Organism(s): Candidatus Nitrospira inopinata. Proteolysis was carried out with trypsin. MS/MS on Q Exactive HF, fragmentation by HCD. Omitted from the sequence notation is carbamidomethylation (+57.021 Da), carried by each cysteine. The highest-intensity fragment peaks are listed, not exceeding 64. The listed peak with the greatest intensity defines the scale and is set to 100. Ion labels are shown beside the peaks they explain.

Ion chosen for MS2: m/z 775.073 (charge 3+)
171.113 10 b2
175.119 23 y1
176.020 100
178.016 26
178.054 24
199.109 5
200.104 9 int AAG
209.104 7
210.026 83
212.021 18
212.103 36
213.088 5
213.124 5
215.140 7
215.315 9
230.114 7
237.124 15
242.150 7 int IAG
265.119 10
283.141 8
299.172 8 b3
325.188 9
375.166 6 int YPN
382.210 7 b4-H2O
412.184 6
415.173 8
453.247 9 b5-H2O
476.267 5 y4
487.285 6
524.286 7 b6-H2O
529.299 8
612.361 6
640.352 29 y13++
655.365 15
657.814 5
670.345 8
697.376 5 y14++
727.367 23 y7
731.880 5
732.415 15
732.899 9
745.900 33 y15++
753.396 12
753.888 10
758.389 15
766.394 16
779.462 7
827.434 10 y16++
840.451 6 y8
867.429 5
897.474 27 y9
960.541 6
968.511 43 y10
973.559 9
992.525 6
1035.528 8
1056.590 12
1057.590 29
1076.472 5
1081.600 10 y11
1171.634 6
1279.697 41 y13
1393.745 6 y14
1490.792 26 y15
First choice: GLQTAAGAYPNPTIAGLGGHGMLR, 0.99
Intensity explained: 37%
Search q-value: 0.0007
Protein match: Putative Heavy metal efflux system, outer membrane lipoprotein (NITINOP_2328, A0A0S4KY09)
Organism: Candidatus Nitrospira
Measured neutral mass: 2322.197 Da
Stretches of unproven order: G1-L2, T4-A8, P12-T13, G18-H20, G21-L23